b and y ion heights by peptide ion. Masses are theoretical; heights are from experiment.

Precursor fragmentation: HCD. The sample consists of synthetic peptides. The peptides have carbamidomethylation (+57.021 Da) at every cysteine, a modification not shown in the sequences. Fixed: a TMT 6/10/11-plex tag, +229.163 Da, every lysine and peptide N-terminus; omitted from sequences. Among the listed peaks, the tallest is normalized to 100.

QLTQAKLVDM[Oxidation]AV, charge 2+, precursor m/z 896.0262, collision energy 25
336.16 2 y3
358.23 11 b1
451.19 2 y4
471.31 9 b2
550.25 1 y5
564.86 6 b6^2
572.36 5 b3
621.40 10 b7^2
670.94 31 b8^2
700.42 4 b4
728.45 100 b9^2
771.46 4 b5
801.97 18 b10^2
837.49 33 b11^2
1020.60 3 y7
1091.63 2 y8
1128.71 2 b6
1219.69 2 y9
1241.80 1 b7
1320.74 3 y10
1340.87 2 b8
1433.82 3 y11

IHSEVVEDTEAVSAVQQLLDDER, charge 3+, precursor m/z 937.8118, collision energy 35
175.12 47 y1
284.18 5 b3^2
304.16 99 y2
343.25 25 b1
348.70 48 b4^2
398.23 83 b5^2
419.19 43 y3
447.77 42 b6^2
480.31 17 b2
512.29 59 b7^2
534.22 34 y4
567.35 9 b3
569.80 88 b8^2
620.32 50 b9^2
647.30 38 y5
684.85 67 b10^2
696.39 46 b4
720.36 56 b11^2
760.38 30 y6
769.90 13 b12^2
795.46 72 b5
813.41 8 b13^2
888.44 31 y7
894.52 78 b6
1016.50 54 y8
1023.57 40 b7
1115.57 56 y9
1138.59 42 b8
1139.61 17 b19^2
1186.61 44 y10
1239.64 6 b9
1273.64 100 y11
1368.68 15 b10
1372.71 26 y12
1439.72 17 b11
1443.74 23 y13
1538.79 6 b12
1572.79 7 y14

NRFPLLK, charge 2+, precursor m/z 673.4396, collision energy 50
344.21 92 b1
376.28 100 y1
489.36 48 y2
500.31 74 b2
647.38 8 b3
699.50 38 y4
846.57 8 y5
857.52 10 b5
970.60 8 b6

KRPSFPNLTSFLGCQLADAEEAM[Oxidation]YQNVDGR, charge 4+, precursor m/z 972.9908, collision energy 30
175.12 7 y1
232.14 52 y2
344.67 1 y6^2
347.17 56 y3
446.24 19 y4
499.72 3 y8^2
529.65 3 b10^3
535.24 3 y9^2
537.84 6 b5^2
560.28 52 y5
578.67 8 b11^3
587.43 2 b1
616.37 13 b12^3
635.38 18 b13^3
643.39 6 b7^2
664.28 2 y11^2
688.34 38 y6
688.72 14 b14^3
699.80 3 y12^2
699.93 12 b8^2
731.41 73 b15^3
750.46 23 b9^2
769.10 47 b16^3
792.78 18 b17^3
793.97 27 b10^2
831.12 74 b18^3
851.40 63 y7
854.80 22 b19^3
867.51 60 b11^2
897.82 25 b20^3
924.05 100 b12^2
940.83 29 b21^3
952.56 56 b13^2
964.51 23 b22^3
998.44 38 y8
1013.52 13 b23^3
1032.58 37 b14^2
1067.88 2 b24^3
1069.47 57 y9
1096.61 79 b15^2
1148.58 5 b26^3
1153.15 37 b16^2
1181.60 8 b27^3
1188.67 34 b17^2
1198.52 42 y10
1246.18 37 b18^2
1281.70 17 b19^2
1327.56 32 y11
1346.22 17 b20^2
1398.60 16 y12
1410.74 12 b21^2
1446.26 8 b22^2
1513.62 21 y13
1519.78 4 b23^2
1584.66 16 y14

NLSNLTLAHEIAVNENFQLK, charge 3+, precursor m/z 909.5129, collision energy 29
376.28 46 y1
489.36 29 y2
597.35 43 b9^2
617.42 14 y3
658.37 11 b4
661.87 100 b10^2
718.41 50 b11^2
753.93 54 b12^2
764.49 14 y4
771.46 11 b5
803.46 14 b13^2
835.96 4 y12^2
860.48 7 b14^2
872.50 29 b6
878.53 25 y5
925.00 11 b15^2
982.03 7 b16^2
985.59 18 b7
1007.57 14 y6
1055.56 7 b17^2
1056.63 57 b8
1119.59 7 b18^2
1121.62 43 y7
1220.68 29 y8
1291.72 36 y9
1404.80 18 y10
1533.85 7 y11

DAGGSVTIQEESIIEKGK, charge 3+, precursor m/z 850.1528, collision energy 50
345.20 55 b1
376.28 25 y1
416.23 19 b2
433.30 22 y2
473.26 20 b3
530.28 40 b4
617.31 100 b5
716.38 41 b6
790.56 3 y3
817.43 36 b7
919.60 2 y4
930.51 6 b8
1032.68 3 y5
1058.57 4 b9